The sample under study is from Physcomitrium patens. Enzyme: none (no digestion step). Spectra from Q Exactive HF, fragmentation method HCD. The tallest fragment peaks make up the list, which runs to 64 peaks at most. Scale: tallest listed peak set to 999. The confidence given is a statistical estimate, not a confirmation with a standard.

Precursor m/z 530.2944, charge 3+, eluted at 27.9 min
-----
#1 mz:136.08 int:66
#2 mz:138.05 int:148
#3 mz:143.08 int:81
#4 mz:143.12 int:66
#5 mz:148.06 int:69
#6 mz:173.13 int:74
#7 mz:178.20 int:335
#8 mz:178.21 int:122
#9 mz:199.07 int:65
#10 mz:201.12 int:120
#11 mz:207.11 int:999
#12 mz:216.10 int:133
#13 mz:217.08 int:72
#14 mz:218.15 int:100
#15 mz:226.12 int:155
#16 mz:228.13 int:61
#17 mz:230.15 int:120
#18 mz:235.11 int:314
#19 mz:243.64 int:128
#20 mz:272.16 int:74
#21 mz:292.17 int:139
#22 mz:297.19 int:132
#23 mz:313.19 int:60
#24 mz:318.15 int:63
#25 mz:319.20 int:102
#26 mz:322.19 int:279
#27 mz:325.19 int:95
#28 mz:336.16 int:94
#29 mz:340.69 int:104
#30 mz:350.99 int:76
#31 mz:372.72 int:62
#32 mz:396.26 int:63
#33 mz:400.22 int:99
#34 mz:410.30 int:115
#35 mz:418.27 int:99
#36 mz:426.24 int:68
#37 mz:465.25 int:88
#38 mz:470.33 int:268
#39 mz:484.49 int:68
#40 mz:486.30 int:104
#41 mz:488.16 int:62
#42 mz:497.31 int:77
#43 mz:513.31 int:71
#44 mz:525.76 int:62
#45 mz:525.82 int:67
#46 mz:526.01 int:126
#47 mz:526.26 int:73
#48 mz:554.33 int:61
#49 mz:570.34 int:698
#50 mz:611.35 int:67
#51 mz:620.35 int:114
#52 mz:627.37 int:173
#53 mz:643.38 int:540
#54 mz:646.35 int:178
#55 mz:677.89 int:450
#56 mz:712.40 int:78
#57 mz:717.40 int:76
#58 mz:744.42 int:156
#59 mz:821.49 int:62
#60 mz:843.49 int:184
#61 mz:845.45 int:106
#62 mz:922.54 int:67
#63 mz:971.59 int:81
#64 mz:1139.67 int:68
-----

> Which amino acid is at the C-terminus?
Alanine [A].

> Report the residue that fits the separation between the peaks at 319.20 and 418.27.
The gap is 99.07, which matches valine (V), residue mass 99.07.

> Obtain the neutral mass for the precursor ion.
Applying (m/z − 1.00728) × 3 yields 1587.861 Da.

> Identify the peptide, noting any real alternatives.
SFTNPAKVTPQVTKA - secure

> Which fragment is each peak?
201.12,y2-17
207.11,a2
216.10,internal TN
218.15,y2
226.12,internal PQ
228.13,internal QV
230.15,internal TK
235.11,b2
297.19,internal PAK
313.19,y6-18(2+)
318.15,b3-18
319.20,y3
322.19,y6(2+)
325.19,internal PQV
336.16,b3
372.72,y7(2+)
396.26,internal PAKV
418.27,y4
426.24,internal VTPQ
486.30,y9(2+)
497.31,internal PAKVT
513.31,y10-17(2+)
554.33,internal PQVTK
570.34,y11(2+)
627.37,y12(2+)
643.38,y6
677.89,y13(2+)
744.42,y7
843.49,y8
845.45,b8
971.59,y9
1139.67,y11

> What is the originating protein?
non-reducing end alpha-L-arabinofuranosidase (LOC112293280, A0A2K1J833), residues 637 to 651.

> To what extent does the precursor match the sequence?
Error in ppm: -0.4 (calculated m/z 530.2946).

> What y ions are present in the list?
y2, y3, y4, y6, y7, y8, y9, y11, y12 and y13.

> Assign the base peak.
Peak at m/z 207.11, assigned a2: the first 2 residues (SF), charge 1+, minus CO.